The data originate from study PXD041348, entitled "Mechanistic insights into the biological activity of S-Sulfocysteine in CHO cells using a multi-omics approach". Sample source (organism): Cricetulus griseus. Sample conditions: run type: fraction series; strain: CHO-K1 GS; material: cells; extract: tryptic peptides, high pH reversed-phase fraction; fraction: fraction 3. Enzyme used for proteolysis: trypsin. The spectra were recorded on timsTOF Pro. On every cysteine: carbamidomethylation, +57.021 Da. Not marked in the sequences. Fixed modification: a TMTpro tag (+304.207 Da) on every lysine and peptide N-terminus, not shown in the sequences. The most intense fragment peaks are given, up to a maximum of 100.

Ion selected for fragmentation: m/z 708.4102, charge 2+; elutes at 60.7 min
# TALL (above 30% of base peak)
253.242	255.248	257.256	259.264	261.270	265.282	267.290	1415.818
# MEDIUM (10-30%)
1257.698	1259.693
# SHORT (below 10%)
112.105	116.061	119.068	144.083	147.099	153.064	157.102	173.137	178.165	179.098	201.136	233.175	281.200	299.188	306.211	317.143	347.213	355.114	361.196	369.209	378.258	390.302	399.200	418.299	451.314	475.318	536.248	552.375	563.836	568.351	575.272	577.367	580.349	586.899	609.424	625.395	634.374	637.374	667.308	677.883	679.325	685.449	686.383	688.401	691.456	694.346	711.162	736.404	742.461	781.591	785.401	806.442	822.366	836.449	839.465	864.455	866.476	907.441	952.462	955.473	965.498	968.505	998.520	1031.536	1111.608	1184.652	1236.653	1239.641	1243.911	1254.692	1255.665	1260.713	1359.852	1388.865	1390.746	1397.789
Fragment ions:
451.314 → y1+
552.375 → y2+
998.520 → y6+
418.299 → b1+
475.318 → b2+
736.404 → b4+
864.455 → b5+
965.498 → b6+
390.302 → a1+
1415.818 → precursor+
Rank 1: IGTCQTK
Confidence: 0.90
Modified residues: only the fixed ones; Calculated mass: 1414.8099 Da; Precursor mass error: -2.9 ppm; Share of listed intensity explained: 14%; Backbone bonds with an ion: 5 of 6; Neutral mass: 1414.806 Da; Order not shown by the fragments: T3-C4